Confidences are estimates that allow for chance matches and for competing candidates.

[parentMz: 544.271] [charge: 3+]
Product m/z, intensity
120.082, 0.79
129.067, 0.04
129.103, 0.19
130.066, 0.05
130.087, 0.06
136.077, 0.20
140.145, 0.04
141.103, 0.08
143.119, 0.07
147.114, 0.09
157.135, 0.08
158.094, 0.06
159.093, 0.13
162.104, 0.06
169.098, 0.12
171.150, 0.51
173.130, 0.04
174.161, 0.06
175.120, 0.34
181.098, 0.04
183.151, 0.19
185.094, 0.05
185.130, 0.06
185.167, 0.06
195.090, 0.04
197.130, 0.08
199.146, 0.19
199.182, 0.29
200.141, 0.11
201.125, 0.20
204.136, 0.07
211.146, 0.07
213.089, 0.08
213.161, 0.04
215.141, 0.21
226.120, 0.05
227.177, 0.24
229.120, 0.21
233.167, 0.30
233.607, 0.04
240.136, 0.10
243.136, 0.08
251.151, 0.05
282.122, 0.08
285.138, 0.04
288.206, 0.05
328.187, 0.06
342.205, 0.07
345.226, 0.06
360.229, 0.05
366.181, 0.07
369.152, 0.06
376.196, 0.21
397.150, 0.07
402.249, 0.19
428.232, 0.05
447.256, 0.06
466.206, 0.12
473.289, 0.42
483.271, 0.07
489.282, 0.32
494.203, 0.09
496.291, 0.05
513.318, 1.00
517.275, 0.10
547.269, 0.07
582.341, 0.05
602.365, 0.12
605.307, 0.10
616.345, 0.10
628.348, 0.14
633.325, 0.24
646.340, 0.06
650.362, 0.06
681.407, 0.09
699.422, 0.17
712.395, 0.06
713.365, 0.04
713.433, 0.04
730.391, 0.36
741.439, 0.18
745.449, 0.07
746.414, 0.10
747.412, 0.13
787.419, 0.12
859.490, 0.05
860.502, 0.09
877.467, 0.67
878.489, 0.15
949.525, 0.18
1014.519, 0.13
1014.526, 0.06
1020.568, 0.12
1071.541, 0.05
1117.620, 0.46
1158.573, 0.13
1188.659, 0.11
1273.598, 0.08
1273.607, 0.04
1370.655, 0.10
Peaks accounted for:
* 175.120 = y1
* 288.206 = y2
* 402.249 = y3
* 517.275 = y4
* 616.345 = y5
* 730.391 = y6
* 877.467 = y7
* 1014.519 = y8
* 1071.541 = y9
* 1158.573 = y10
* 1273.598 = y11
* 1370.655 = y12
* 158.094 = y1-17
* 713.365 = y6-17
* 233.167 = a2
* 282.122 = internal SGH
* 397.150 = internal DSGH
* 494.203 = internal PDSGH
* 120.082 = immonium F
Plausible peptides:
- IFPDSGHFNVDNIR - high, 99%
Modified residues: none
Theoretical neutral mass: 1629.7900 Da
Explained intensity: 27%
Backbone bonds with an ion: 12 of 13
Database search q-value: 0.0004
Species: Homo sapiens

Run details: Taxon: Homo sapiens. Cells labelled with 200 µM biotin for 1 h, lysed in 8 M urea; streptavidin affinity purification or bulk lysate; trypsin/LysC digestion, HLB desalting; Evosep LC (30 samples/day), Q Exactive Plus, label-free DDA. Recorded for this sample: strain: Jurkat clone E6-1; material: cells; medium: RPMI-1640 with 10% FBS. The proteins had been digested by trypsin. Multiply charged fragments may be listed at their singly charged m/z, since the data were charge-deconvoluted.